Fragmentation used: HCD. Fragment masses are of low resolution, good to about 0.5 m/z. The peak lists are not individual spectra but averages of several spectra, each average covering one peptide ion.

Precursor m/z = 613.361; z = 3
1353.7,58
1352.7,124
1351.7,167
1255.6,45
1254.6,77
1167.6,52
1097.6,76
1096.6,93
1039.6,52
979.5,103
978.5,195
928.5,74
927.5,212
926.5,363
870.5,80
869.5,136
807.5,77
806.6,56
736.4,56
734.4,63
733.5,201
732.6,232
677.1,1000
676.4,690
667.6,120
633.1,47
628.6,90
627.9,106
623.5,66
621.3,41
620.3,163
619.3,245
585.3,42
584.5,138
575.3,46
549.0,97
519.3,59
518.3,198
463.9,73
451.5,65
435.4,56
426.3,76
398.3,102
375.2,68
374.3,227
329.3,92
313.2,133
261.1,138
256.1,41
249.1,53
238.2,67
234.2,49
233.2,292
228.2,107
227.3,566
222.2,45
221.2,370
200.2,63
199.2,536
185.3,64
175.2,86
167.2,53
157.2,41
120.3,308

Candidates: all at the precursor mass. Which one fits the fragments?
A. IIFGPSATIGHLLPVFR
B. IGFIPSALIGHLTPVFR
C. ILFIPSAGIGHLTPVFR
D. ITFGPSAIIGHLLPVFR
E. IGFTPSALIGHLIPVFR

Option C, ILFIPSAGIGHLTPVFR. The b and y ion matches total 6 for A, 9 for B, 20 for C, 2 for D and 2 for E.

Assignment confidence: confident, 99%
Annotated peaks: {"676.4": "y13 2+", "227.3": "b2", "199.2": "a2", "926.5": "y8", "120.3": "Imm-F", "619.3": "y5", "732.6": "y6", "374.3": "b3", "927.5": "y8 isotope", "518.3": "y4", "1351.7": "y13", "584.5": "y11 2+ or b5", "869.5": "y7", "1352.7": "y13 isotope", "667.6": "y13-H2O 2+", "627.9": "y12 2+", "549.0": "y10 2+", "1096.6": "y10", "175.2": "y1", "870.5": "y7 isotope", "1254.6": "y12", "1097.6": "y10 isotope", "463.9": "y8 2+", "375.2": "b3 isotope", "519.3": "y4 isotope", "435.4": "y7 2+", "806.6": "y15 2+", "1039.6": "y9", "1167.6": "y11", "1255.6": "y12 isotope", "157.2": "y1-H2O"}